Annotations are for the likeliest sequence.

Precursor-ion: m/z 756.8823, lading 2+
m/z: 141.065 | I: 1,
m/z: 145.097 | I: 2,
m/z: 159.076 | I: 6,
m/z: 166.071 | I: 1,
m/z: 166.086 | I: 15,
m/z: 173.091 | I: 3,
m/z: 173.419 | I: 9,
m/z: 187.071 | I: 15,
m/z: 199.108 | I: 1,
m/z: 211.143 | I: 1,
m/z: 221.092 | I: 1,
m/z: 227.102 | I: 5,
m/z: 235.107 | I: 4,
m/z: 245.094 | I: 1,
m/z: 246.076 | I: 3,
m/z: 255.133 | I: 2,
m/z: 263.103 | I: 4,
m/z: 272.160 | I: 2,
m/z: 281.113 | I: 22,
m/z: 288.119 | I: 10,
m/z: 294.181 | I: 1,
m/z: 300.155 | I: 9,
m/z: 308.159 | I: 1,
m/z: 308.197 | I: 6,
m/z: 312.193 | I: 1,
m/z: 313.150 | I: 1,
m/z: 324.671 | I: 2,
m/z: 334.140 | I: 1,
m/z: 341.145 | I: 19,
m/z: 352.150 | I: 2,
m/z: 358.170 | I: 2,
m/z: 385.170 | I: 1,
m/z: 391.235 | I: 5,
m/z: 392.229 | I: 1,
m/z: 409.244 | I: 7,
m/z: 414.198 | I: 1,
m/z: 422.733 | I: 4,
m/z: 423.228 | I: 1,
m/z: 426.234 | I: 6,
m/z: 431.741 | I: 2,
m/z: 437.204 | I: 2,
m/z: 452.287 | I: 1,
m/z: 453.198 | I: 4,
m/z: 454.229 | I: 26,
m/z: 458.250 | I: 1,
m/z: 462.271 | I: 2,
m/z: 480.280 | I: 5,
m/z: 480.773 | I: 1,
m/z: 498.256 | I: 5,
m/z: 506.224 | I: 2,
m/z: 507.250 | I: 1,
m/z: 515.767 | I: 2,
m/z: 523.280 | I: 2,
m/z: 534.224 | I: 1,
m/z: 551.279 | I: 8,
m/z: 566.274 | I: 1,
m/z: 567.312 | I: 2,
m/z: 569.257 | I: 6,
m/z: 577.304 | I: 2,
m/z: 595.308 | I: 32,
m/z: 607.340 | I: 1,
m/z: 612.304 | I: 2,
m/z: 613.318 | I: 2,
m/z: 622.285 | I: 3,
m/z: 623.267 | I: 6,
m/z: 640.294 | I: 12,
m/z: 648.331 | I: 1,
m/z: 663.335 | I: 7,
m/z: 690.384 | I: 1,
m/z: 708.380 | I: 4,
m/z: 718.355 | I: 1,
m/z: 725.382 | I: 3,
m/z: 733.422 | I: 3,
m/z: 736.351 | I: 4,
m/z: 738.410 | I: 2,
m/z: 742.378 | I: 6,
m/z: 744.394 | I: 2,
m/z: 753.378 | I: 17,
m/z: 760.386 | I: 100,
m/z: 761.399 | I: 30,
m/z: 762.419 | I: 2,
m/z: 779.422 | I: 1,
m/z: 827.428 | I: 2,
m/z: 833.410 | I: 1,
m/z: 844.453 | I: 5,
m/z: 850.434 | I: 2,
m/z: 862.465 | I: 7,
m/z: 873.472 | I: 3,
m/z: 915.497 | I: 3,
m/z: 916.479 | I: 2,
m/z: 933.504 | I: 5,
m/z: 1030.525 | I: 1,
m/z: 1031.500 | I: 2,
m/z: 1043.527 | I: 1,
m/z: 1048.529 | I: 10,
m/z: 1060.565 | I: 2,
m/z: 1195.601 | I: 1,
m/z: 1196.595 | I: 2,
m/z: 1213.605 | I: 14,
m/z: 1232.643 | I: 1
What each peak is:
  166.086 y_1
  281.113 y_2
  352.150 y_3
  453.198 y_4
  663.335 y_6
  760.386 y_7
  873.472 y_8
  1213.605 y_11
  187.071 b_2
  300.155 b_3
  640.294 b_6
  753.378 b_7
  850.434 b_8
  1060.565 b_10
  1232.643 b_12
  263.103 y_2-H2O
  334.140 y_3-H2O
  742.378 y_7-H2O
  1195.601 y_11-H2O
  622.285 b_6-H2O
  623.267 b_6-NH3
  736.351 b_7-NH3
  833.410 b_8-NH3
  159.076 a_2
  272.160 a_3
  725.382 a_7
  145.097 internal-TA-CO
  173.091 internal-TA
  199.108 internal-PE-CO
  211.143 internal-IP
  227.102 internal-PE
  288.119 internal-TAD
  294.181 internal-PLT-H2O
  308.197 internal-LPP
  312.193 internal-PLT
  341.145 internal-PEN
  409.244 internal-PPLT
  454.229 internal-IPEN
  480.280 internal-PPLTA
  498.256 internal-PLTAD
  551.279 internal-PENLP
  595.308 internal-PPLTAD
  648.331 internal-PENLPP
  1196.595 y_11-H2O iso1
Assignment: DAIPENLPPLTADF, probability 99%
PTMs: none; Molecular formula: C69H105N15O23; Calculated mass: 1511.7508 Da; Explained intensity: 70%; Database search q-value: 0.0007; Protein: Albumin (ALB, P02769); Measured neutral mass: 1511.750 Da; Residues whose order the peaks leave open: D1-A2, P4-N6, P9-L10

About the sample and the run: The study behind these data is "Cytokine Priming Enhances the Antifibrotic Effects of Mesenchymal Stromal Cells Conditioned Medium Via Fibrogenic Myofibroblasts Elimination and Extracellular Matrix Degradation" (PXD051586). Taxon: Homo sapiens. Sample conditions: strain: adipose-derived mesenchymal stromal cells; material: conditioned medium; treatment: none (resting); extract: proteins retained on 3 kDa filter. Enzymatic digestion was performed using trypsin. Note that the instrument was Orbitrap Fusion.